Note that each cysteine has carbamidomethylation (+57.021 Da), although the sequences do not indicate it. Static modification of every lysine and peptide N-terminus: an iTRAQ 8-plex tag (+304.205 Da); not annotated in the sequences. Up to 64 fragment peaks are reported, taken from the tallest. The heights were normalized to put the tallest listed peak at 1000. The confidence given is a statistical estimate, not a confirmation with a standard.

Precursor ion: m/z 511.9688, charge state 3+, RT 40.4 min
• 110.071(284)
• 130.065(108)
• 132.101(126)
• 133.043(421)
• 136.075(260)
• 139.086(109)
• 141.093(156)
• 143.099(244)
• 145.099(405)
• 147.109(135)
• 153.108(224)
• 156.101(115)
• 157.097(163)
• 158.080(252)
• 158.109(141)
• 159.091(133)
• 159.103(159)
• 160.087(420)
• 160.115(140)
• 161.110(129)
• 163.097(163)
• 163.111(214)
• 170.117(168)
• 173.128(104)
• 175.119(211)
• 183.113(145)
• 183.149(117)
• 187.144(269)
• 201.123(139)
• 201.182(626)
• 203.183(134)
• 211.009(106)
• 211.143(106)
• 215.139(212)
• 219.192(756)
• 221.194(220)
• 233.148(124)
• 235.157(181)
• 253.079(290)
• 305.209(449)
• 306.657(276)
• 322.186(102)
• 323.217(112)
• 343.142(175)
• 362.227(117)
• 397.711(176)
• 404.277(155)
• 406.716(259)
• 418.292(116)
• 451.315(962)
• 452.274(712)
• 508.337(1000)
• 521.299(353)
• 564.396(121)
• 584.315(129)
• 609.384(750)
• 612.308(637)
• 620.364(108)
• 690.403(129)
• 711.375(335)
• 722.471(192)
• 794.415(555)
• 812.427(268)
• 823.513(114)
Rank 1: FCVTLTGK
Match probability: 0.99
Other possibilities: nothing close
Modifications: only the fixed ones | Chemical formula: C55[13C]14H116N16[15N]2O18S | Calculated mass: 1532.8846 Da | Error: -0.0 ppm | Bond coverage: 7 of 7 | Measured neutral mass: 1532.885 Da
Identified fragments: 133.043 [imm(C(cam))], 305.209 [tag ion], 451.315 [y1], 452.274 [b1], 508.337 [y2], 584.315 [a2], 609.384 [y3], 612.308 [b2], 711.375 [b3], 722.471 [y4], 794.415 [b4-H2O], 812.427 [b4], 823.513 [y5]

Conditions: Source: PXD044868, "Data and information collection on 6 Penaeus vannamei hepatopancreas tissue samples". The sample comes from Penaeus vannamei. The protease used was trypsin. Mass spectrometer: Q Exactive HF.